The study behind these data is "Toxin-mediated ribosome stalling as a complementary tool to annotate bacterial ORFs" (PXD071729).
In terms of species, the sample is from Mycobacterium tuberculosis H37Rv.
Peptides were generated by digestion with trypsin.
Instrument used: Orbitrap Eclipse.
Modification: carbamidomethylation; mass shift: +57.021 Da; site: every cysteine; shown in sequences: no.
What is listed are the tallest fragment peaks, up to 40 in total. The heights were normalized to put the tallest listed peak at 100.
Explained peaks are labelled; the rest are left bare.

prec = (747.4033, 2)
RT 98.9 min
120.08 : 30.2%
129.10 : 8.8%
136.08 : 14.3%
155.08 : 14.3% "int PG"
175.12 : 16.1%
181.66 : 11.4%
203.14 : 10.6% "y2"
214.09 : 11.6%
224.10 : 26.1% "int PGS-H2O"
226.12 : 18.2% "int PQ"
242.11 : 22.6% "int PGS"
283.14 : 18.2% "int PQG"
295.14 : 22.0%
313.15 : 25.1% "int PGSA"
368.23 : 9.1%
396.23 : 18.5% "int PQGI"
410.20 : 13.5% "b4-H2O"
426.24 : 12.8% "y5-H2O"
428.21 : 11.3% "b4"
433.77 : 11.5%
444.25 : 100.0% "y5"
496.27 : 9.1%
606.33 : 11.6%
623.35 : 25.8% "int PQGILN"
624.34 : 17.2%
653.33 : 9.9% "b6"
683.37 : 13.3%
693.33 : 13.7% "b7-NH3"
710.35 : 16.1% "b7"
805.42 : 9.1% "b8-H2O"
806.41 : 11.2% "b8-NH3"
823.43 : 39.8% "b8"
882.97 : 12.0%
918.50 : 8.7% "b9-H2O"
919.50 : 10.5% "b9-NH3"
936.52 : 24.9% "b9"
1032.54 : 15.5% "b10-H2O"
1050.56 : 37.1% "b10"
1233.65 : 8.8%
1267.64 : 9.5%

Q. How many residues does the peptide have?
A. 15 residues.

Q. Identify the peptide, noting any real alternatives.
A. QALDPQGILNPGSAI
Assignment confidence: almost certain, 99%
Other possibilities: none

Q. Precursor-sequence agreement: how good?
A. That is an error of +2.3 ppm, since the calculated m/z is 747.4016.

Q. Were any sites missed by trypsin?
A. No.

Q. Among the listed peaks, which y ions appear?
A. y2 and y5.

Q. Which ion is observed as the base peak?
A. The signal at m/z 444.25 is annotated y5: the last 5 residues (PGSAI), charge 1+.